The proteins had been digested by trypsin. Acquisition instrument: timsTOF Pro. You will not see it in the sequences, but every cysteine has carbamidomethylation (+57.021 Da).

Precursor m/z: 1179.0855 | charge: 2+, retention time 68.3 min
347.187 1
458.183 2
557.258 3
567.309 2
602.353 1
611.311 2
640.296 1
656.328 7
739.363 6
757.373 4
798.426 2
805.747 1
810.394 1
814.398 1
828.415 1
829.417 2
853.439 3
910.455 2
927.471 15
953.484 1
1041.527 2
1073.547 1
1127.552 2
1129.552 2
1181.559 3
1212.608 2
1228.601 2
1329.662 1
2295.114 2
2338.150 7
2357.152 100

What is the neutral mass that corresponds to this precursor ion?
Neutral mass: 2356.156 Da; formula: (m/z − 1.00728) × 2.

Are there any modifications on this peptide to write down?
The answer is no.

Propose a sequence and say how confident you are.
- VNVDEVTGLTTTSSTLQYTAEK	99%

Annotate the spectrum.
y3	347.187
b5	557.258
y5	611.311
b6	656.328
y6	739.363
b7	757.373
b8	814.398
b9-NH3	910.455
b9	927.471
y8	953.484
y10	1127.552
b11	1129.552
b12-H2O	1212.608
y11	1228.601
y12	1329.662